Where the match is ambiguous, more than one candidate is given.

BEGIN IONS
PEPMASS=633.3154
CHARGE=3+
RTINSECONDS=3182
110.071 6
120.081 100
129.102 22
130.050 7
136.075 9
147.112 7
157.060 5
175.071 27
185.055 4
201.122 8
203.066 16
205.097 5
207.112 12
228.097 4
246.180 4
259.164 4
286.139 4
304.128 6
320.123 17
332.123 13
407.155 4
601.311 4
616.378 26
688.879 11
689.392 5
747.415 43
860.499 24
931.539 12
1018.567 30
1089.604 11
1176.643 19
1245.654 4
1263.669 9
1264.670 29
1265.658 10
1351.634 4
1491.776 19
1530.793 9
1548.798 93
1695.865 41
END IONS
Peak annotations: 147.112 -> y1; 246.180 -> y2; 616.378 -> y6; 747.415 -> y7; 860.499 -> y8; 931.539 -> y9; 1018.567 -> y10; 1089.604 -> y11; 1176.643 -> y12; 1263.669 -> y13; 688.879 -> y14^2; 1491.776 -> y15; 1548.798 -> y16; 1695.865 -> y17; 203.066 -> b2; 407.155 -> b4; 129.102 -> y1-H2O; 1245.654 -> y13-H2O; 1530.793 -> y16-H2O; 185.055 -> b2-H2O; 332.123 -> b3-H2O; 175.071 -> a2; 201.122 -> internal-LS; 205.097 -> internal-FG; 286.139 -> internal-GDL; 320.123 -> internal-FGD; 120.081 -> immonium F
Peptide candidates: {"DSFGDLSSASAIMGNAKVK": "99%"}
Share of listed intensity explained: 85% | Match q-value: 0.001

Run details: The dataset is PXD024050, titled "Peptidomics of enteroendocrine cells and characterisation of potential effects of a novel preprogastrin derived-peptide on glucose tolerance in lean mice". The biological source of the sample is Mus musculus. The peptides were analyzed without enzymatic digestion. Measurements were performed with Q Exactive as the instrument.